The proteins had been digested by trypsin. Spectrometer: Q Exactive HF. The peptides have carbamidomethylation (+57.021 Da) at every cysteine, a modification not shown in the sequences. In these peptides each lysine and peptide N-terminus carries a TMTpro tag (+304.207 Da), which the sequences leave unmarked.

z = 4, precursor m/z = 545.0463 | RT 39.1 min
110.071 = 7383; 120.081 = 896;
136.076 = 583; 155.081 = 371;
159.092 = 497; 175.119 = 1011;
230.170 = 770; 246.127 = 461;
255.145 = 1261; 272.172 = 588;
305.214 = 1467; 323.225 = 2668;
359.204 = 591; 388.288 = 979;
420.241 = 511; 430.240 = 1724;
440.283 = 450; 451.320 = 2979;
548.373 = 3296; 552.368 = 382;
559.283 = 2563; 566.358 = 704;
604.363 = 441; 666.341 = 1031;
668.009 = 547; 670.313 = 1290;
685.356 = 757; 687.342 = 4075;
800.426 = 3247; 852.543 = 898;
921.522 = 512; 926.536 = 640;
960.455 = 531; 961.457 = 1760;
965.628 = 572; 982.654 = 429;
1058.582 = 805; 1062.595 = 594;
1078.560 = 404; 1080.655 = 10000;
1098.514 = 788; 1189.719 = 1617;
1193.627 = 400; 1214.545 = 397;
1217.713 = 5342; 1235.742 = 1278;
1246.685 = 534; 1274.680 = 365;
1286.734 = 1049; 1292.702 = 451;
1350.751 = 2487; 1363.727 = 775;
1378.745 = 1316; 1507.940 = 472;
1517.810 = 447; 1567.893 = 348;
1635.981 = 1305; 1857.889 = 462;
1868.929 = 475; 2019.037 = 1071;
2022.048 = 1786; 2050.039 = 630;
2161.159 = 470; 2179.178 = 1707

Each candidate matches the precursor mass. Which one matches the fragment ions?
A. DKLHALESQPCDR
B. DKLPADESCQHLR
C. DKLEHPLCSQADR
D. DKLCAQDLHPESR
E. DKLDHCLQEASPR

Option E: DKLDHCLQEASPR. The counts of b and y ions that match are 4 for A, 4 for B, 4 for C, 4 for D and 13 for E.

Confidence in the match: 0.99
Peak identities:
110.071: imm(H)
175.119: y1
255.145: y2-NH3
272.172: y2
305.214: cleaved tag
359.204: y3
420.241: b1
430.240: y4
559.283: y5
670.313: y6-NH3
687.342: y6
800.426: y7
852.543: b2
960.455: y8
965.628: b3
1080.655: b4
1189.719: a5
1217.713: b5